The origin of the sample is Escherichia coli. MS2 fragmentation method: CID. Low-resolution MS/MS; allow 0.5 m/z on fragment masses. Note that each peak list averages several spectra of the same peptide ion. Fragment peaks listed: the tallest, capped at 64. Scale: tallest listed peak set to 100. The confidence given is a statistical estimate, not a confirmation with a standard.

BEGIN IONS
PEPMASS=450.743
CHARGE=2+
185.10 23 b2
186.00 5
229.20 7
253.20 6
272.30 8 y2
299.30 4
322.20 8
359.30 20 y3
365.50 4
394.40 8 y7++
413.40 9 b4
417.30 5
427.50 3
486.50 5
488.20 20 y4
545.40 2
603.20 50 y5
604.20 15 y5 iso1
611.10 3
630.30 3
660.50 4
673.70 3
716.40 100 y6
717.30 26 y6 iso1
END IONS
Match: IALDESPR (0.99)
Mods: none
Calculated mass: 899.4712 Da
Intensity explained: 82%
Backbone bonds with an ion: 6 of 7
From protein: Probable phospholipid transport protein YdbH (ydbH, P52645)
Protein positions: 44-51
Species: Escherichia coli